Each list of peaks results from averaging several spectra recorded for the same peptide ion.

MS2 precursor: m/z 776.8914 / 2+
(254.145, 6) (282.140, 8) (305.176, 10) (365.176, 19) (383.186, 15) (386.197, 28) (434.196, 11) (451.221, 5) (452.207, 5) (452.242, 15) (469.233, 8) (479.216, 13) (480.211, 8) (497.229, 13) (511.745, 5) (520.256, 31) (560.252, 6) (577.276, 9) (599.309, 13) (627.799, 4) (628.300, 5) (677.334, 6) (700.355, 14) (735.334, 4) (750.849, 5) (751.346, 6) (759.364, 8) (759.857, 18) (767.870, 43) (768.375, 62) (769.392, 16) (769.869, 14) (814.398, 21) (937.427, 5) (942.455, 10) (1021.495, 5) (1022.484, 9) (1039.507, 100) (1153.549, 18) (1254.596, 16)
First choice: QAVTNPQNTFFGTK
ID confidence: 99%
Mods: none | Formula: C69H105N19O22 | Calculated mass: 1551.7682 Da | Intensity explained: 76% | Bonds covered: 10 of 13 | Residues the ladder does not order: Q1-A2, G12-K14
Explained peaks: b3-NH3 at 282.140, y3 at 305.176, b4-NH3 at 383.186, int. AVTN at 386.197, y4 at 452.242, b5-NH3 at 497.229, y9-NH3++ at 511.745, y9++ at 520.256, y10++ at 577.276, y5 at 599.309, y11++ at 627.799, y11++ isotope at 628.300, y12++ at 677.334, y6 at 700.355, int. PQNTFF at 735.334, parent-H2O++ at 767.870, parent-H2O++ isotope at 768.375, y7 at 814.398, b9-NH3 at 937.427, y8 at 942.455, y9-H2O at 1021.495, y9-NH3 at 1022.484, y9 at 1039.507, y10 at 1153.549, y11 at 1254.596

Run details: The material is from Zea mays. Acquired with CID fragmentation.